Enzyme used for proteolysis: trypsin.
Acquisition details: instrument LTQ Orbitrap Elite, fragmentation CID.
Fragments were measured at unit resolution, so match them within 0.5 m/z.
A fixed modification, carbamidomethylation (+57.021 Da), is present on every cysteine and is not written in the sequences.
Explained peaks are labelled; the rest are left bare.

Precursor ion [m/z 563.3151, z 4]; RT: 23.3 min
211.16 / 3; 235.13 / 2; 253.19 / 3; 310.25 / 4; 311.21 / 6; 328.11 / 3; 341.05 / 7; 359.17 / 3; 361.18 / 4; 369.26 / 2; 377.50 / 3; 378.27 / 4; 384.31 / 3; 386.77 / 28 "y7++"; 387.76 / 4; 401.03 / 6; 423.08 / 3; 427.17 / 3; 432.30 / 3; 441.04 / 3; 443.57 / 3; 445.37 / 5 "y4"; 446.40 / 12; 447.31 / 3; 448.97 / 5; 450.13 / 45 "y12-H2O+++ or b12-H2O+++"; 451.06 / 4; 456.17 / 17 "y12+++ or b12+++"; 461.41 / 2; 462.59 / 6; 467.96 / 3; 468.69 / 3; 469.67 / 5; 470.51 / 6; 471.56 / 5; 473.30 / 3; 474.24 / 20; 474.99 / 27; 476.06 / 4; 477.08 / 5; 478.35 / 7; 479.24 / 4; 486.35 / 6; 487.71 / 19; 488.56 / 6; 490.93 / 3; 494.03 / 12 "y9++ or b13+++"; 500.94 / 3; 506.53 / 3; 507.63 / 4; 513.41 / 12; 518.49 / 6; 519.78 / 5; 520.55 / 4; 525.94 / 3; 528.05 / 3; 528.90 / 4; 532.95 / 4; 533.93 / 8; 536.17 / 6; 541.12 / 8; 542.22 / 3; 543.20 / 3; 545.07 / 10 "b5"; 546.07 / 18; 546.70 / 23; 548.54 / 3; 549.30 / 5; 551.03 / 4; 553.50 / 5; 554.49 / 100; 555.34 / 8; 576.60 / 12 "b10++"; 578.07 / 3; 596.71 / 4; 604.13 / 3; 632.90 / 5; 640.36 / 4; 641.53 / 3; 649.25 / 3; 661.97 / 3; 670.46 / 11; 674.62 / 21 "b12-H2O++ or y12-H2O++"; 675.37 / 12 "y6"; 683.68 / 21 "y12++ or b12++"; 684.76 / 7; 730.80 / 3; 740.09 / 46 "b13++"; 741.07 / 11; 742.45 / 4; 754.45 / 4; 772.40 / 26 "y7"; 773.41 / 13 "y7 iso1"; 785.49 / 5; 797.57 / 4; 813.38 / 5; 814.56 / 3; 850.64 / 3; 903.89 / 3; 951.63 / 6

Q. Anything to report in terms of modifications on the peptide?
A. No.

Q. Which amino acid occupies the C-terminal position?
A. Residue: lysine (K).

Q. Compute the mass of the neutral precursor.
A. 2249.231 Da, obtained as 4 × (m/z − 1.00728).

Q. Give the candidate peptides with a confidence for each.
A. {"GYARPIRAEHLTLPDDVKAK": "99%"}

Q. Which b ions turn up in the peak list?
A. b5, b10 and b13.